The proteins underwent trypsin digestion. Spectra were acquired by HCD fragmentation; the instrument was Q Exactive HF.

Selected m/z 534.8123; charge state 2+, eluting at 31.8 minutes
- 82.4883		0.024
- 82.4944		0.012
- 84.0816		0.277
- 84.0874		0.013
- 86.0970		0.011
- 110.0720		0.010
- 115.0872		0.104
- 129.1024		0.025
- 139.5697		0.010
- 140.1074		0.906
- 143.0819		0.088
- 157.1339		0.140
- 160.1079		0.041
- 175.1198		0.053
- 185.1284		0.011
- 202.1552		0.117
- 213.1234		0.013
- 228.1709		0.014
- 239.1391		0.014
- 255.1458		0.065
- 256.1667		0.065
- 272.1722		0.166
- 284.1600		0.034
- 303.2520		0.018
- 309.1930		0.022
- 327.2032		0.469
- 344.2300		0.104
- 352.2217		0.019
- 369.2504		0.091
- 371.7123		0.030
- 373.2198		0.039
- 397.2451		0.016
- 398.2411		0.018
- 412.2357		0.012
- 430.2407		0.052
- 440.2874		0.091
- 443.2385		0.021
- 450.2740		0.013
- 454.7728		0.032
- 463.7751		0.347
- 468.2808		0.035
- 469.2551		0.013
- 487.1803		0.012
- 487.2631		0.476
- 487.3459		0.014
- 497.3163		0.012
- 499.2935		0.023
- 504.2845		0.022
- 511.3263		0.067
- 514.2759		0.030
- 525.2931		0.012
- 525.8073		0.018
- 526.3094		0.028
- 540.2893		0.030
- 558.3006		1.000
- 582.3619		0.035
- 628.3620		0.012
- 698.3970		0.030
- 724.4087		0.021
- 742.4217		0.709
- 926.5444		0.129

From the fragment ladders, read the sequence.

The precursor ion (m/z 534.8123, charge 2+) has a neutral mass of 1067.610 Da.

y series from the C-terminal end, starting value H2O + H+ (19.018):
y1 175.1198: +156.1020 = R
y2 272.1722: +97.0524 = P
y3 373.2198: +101.0476 = T
y4 430.2407: +57.0209 = G
y5 487.2631: +57.0224 = G
y6 558.3006: +71.0375 = A
y ion 742.4217: +184.1211 = a gap (could be A + L/I, in either order)
y ion 926.5444: +184.1227 = a gap (could be A + L/I, in either order)
What is left from the last y ion to MH+: 142.07 = possibly A + A

The b ladder begins at 1.007 (a proton) and is read from the N-terminus:
b2 143.0819: +142.0746 = possibly A + A
b ion 327.2032: +184.1213 = a gap (could be A + L/I, in either order)
b ion 511.3263: +184.1231 = a gap (could be A + L/I, in either order)
b ion 582.3619: +71.0356 = A

Partial sequence: [142.0746][184.1213][184.1231]AGGTPR.

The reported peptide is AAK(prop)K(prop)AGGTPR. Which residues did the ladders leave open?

The gap of 142.0746 is AA, calculated 142.074.
The gap of 184.1213 is K(prop), calculated 184.121.
The gap of 184.1231 is K(prop), calculated 184.121.
Peptide mass: 1067.609 Da (calculated).

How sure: high
Explained peaks: a2 115.09; b2 143.08; y1 175.12; internal-AK(prop)-CO 228.17; y2-NH3 255.15; internal-AK(prop) 256.17; y2 272.17; b3-H2O 309.19; b3 327.20; internal-K(prop)K(prop) 369.25; y7 2+ 371.71; y3 373.22; y4-H2O 412.24; y4 430.24; internal-AK(prop)K(prop) 440.29; y8-H2O 2+ 454.77; y8 2+ 463.78; y5-H2O 469.26; y5 487.26; y9 2+ 499.29; b4 511.33; parent-H2O 2+ 525.81; y6-H2O 540.29; y6 558.30; b5 582.36; y7-H2O 724.41; y7 742.42; y8 926.54